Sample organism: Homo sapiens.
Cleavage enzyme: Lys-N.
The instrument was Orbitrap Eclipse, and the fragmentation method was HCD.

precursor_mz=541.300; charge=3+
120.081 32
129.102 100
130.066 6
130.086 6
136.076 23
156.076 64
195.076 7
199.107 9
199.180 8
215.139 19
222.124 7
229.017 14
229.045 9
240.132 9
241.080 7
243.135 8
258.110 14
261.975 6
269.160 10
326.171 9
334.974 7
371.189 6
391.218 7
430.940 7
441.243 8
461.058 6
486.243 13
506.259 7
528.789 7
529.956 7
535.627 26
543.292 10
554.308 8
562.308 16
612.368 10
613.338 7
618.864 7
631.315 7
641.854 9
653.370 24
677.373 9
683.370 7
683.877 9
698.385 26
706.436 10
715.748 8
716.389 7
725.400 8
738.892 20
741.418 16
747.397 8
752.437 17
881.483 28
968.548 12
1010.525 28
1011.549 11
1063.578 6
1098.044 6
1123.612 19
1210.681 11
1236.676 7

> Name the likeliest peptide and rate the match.
KQEILEEVVRELH (very strong, 99%)

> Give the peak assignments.
mz,ion
120.08,b2-H2O^2
156.08,y1
215.14,EI-CO internal
240.13,b2-NH3
243.14,EI internal
258.11,QE internal
269.16,y2
371.19,QEI internal
441.24,y7^2
535.63,prec-NH3^3
554.31,y4
562.31,y9^2
612.37,b5
653.37,y5
677.37,b11^2
683.37,y11^2
683.88,y11^2 M+1
725.40,b12-NH3^2
738.89,y12-NH3^2
741.42,b6
747.40,y12^2
752.44,y6
881.48,y7
1010.53,y8
1123.61,y9
1236.68,y10

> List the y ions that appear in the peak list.
y1, y2, y4, y5, y6, y7, y8, y9, y10, y11 and y12.

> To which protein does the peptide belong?
Ena/VASP-like protein (EVL, Q9UI08), residues 384 to 396.